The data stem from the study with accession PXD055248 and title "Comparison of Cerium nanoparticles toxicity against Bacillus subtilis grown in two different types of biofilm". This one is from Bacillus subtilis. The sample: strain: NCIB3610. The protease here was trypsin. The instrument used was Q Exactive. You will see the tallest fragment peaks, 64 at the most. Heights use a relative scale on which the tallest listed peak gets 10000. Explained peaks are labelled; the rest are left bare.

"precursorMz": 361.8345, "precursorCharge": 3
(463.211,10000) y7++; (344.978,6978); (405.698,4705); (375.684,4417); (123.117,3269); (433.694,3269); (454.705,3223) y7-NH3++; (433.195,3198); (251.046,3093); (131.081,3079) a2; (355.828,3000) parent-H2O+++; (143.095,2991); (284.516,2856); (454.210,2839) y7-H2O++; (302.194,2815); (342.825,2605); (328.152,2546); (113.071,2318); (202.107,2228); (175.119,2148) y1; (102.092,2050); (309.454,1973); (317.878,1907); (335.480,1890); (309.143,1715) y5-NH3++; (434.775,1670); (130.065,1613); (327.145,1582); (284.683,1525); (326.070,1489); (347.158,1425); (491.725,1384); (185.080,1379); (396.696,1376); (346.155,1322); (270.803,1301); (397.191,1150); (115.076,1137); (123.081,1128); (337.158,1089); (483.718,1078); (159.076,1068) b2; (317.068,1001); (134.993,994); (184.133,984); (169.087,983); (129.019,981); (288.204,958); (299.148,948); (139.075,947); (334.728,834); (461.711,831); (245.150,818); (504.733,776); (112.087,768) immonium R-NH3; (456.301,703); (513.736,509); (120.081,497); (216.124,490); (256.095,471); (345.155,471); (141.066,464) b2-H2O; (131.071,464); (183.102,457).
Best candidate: SAYQAMQER (confidence 0.55)